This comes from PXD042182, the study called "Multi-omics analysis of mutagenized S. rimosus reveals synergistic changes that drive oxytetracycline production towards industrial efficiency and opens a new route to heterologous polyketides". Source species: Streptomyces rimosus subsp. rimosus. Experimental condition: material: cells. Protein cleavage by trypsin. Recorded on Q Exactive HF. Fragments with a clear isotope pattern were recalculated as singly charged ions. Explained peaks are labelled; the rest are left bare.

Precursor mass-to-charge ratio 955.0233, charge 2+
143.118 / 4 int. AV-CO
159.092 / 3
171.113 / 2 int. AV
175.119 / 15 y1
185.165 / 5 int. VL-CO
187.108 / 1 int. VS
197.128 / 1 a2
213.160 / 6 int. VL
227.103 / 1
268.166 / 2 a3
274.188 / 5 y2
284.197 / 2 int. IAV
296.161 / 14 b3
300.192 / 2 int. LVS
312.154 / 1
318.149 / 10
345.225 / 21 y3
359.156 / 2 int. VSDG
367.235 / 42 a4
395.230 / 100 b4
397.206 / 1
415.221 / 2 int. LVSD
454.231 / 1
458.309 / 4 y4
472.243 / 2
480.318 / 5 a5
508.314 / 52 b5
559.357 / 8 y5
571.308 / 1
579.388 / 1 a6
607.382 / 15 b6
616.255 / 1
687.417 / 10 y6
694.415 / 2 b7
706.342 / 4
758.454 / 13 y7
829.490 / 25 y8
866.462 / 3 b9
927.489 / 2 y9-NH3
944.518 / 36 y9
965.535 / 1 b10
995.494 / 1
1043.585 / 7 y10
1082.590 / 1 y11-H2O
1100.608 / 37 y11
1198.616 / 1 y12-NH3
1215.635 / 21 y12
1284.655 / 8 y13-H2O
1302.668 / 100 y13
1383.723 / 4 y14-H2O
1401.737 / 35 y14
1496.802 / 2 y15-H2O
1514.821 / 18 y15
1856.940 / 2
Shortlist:
  (pyro)-QIAVLVSDGVDAAQTIAVR	secure, 99%
PTMs: cyclisation to pyroglutamate on the N-terminus | Elemental formula: C83H141N23O28 | Calculated mass: 1908.0316 Da | Bonds covered: 16 of 18 | Species: Streptomyces rimosus | Observed mass: 1908.032 Da | Residues whose order the peaks leave open: Q1-A3